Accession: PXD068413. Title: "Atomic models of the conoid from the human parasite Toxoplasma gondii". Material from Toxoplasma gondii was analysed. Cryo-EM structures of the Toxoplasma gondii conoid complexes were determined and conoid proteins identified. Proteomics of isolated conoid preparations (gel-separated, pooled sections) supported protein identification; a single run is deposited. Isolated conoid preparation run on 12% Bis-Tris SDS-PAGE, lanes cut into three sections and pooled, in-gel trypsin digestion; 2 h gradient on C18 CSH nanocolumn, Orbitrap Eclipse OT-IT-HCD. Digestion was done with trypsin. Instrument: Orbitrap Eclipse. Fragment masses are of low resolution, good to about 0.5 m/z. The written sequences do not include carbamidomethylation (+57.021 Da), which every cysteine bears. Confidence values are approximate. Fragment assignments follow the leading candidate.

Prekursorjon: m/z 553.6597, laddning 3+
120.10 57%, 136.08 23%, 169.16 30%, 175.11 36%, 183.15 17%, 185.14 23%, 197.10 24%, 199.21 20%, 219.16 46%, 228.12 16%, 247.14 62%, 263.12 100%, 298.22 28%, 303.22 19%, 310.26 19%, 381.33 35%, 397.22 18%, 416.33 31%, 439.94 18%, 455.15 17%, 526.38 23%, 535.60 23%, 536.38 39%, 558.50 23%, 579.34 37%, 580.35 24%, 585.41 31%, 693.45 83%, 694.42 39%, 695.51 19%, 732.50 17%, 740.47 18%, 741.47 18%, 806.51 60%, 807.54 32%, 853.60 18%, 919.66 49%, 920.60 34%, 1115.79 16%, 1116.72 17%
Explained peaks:
175.11,y1 +R
303.22,y2 +Q
416.33,y3 +L
579.34,y4 +Y
693.45,y5 +N
806.51,y6 +L
919.66,y7 +L
1115.79,y9 +PV
558.50,y9²⁺
247.14,b2 +VF
740.47,b7
853.60,b8 +L
526.38,b5-H2O
219.16,a2
120.10,imm(F)
136.08,imm(Y)
694.42,y5+i
807.54,y6+i
920.60,y7+i
Sequence: VFLPSPVLLNYLQR [high]
Molecular formula: C80H127N19O19
Monoisotopic mass: 1657.9556 Da
Error: +1.0 ppm
Explained intensity: 56%
Cleavages seen: 9 of 13
Protein match: Serine-rich adhesin platelets domain-containing (TGME49_310970, S8EYB9)
Residues: 614-627
Taxon: Toxoplasma gondii
Observed mass: 1657.957 Da